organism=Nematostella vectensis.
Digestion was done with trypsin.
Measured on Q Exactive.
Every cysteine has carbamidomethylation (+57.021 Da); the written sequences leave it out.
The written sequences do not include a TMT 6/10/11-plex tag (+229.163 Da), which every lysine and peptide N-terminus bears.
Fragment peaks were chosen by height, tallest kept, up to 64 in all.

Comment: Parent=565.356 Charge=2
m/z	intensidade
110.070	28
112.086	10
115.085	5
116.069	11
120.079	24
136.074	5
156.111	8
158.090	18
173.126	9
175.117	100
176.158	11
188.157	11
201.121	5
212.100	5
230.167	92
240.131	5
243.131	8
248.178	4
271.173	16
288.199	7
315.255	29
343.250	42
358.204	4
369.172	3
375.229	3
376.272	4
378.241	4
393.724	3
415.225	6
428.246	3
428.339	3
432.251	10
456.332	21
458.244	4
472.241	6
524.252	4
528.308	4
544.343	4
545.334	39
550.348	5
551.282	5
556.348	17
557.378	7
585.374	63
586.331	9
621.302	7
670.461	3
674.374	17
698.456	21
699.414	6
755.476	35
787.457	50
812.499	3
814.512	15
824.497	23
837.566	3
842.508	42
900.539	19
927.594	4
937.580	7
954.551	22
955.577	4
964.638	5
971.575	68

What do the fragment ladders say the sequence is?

Neutral precursor mass: 1128.697 Da, from m/z 565.356 at charge 2+.

y series, C-terminal end first, starting from the mass of water plus a proton (19.018):
y1 175.117: +156.099 = R
y2 288.199: +113.082 = L/I
y3 375.229: +87.030 = S
y4 432.251: +57.022 = G
y5 545.334: +113.083 = L/I
y6 674.374: +129.040 = E
y7 787.457: +113.083 = L/I
Last y ion to MH+: 342.25 = L/I with the terminal +229.16

b series from the N-terminal end, starting value H+ (1.007):
b1 343.250: +342.243 = L/I with the terminal +229.16
b2 456.332: +113.082 = L/I
b3 585.374: +129.042 = E
b4 698.456: +113.082 = L/I
b5 755.476: +57.020 = G
b6 842.508: +87.032 = S
Final b -> MH+ less water: 269.19 = maybe L/I + R; order not shown

The peptide matched here is ILEIGSIR; its mass is calculated as 1128.707 Da. The masses do not tell L from I, so that choice is not read from the ladders.

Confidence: confident
Annotation: 175.117 [y1], 288.199 [y2], 375.229 [y3], 432.251 [y4], 545.334 [y5], 674.374 [y6], 787.457 [y7], 343.250 [b1], 456.332 [b2], 585.374 [b3], 698.456 [b4], 755.476 [b5], 842.508 [b6], 158.090 [y1-NH3], 271.173 [y2-NH3], 358.204 [y3-NH3], 415.225 [y4-NH3], 528.308 [y5-NH3], 824.497 [b6-H2O], 937.580 [b7-H2O], 315.255 [a1], 428.339 [a2], 557.378 [a3], 670.461 [a4], 814.512 [a6], 556.348 [precursor-H2O²⁺], 173.126 [int. SI-CO], 201.121 [int. SI], 243.131 [int. LE], 112.086 [imm(R-NH3)], 230.167 [whole tag]